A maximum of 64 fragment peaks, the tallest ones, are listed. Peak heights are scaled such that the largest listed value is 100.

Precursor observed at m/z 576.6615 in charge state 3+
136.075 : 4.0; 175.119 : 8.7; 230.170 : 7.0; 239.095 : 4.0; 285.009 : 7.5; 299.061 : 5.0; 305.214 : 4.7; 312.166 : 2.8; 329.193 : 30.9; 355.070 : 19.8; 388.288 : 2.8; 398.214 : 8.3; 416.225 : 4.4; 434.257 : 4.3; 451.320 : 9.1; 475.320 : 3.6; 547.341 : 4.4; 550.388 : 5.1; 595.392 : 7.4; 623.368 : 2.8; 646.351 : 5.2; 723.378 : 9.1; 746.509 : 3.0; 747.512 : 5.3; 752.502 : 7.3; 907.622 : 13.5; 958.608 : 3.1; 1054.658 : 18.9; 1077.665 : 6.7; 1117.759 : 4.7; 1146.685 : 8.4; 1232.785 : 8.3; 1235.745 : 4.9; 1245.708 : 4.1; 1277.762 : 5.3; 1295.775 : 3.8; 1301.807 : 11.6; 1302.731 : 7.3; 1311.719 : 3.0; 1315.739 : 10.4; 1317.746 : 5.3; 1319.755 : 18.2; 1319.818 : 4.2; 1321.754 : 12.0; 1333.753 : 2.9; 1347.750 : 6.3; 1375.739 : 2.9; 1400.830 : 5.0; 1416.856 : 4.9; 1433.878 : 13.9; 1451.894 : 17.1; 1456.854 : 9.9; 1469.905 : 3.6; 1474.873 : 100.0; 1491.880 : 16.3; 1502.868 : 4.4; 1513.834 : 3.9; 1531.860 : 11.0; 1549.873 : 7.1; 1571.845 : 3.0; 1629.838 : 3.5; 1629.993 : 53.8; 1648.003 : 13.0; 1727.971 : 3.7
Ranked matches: {"(+304.21)-GLK(+304.21)PLDS(+79.97)PGR": "99%"}
Mods: a TMTpro tag on the N-terminus, a TMTpro tag on K3 and phosphorylation on S7 | Formula: C61[13C]14H129N16[15N]4O23P | Intensity explained: 18% | Backbone bonds with an ion: 6 of 9 | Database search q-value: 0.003 | Source protein: Thyroid hormone receptor interactor 11 (Trip11, B2RY51) | Position in protein: 1882-1891 | Taxon: Mus musculus | Measured neutral mass: 1726.963 Da | Order not fixed by the main ion series: G1-L2, P4-L5, P8-G9
Peak labels: 175.12 [y1]; 305.21 [tag ion]; 312.17 [y3-NH3]; 329.19 [y3]; 398.21 [y4-H3PO4]; 475.32 [b2]; 723.38 [y7-H3PO4]; 907.62 [b3]; 1117.76 [b5]; 1232.79 [b6]; 1301.81 [b7-H3PO4]; 1727.97 [p]

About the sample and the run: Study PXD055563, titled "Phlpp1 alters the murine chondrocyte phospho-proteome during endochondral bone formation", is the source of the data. The material is from Mus musculus. Sample conditions: material: chondrocytes; extract: phosphopeptide enriched (Fe-NTA); fraction: 08. Peptides were generated by digestion with trypsin. MS instrument: Orbitrap Fusion Lumos.